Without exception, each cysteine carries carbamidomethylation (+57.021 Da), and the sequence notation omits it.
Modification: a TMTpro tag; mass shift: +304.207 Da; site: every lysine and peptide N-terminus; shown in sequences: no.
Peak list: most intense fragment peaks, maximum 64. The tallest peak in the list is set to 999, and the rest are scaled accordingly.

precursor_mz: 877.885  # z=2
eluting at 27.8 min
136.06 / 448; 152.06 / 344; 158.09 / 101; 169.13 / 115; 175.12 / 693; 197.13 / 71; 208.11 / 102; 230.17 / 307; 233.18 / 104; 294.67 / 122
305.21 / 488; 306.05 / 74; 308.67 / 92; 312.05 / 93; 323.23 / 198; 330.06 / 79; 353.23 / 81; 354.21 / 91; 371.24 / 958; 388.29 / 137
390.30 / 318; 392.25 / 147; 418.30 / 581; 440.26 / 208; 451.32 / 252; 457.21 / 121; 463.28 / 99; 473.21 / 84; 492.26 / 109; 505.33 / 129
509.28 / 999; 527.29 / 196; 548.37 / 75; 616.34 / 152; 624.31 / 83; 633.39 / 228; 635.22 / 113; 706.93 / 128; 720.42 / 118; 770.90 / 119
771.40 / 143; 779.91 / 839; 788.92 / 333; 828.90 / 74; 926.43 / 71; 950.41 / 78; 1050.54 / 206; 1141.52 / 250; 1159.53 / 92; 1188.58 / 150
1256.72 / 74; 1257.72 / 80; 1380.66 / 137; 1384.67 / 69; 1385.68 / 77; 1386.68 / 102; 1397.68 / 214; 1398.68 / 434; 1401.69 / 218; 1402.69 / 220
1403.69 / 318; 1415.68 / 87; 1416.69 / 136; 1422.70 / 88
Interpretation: LSQSS(ph)QDSS(ph)PVR
Conf.: 50%
Could also be: LSQSSQDS(ph)S(ph)PVR (prob. 45%)
The peaks do not settle the modification site.
Taxon: Mus musculus | Observed mass: 1753.755 Da
Marked peaks, assuming the first:
| m/z | ion |
|---|---|
| 158.09 | y1-17 |
| 175.12 | y1 |
| 305.21 | whole tag |
| 353.23 | y3-18 |
| 354.21 | y3-17 |
| 371.24 | y3 |
| 390.30 | a1 |
| 418.30 | b1 |
| 440.26 | y4-98 |
| 505.33 | b2 |
| 527.29 | y5-98 |
| 633.39 | b3 |
| 720.42 | b4 |
| 828.90 | precursor-98^2 |

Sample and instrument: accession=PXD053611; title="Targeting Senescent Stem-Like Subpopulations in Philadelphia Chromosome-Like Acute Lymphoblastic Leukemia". The biological source of the sample is Mus musculus. The study looks for mechanisms of therapeutic escape in CRLF2-rearranged Ph-like acute lymphoblastic leukemia patient-derived xenografts treated in vivo with the JAK inhibitor ruxolitinib. Leukemia cells harvested at five treatment timepoints from two xenograft models were combined in one TMT16 phosphoproteomics pool. The pool was fractionated, and each run is one fraction. The digest was prepared with trypsin. How were the spectra acquired? On Q Exactive HF, using HCD.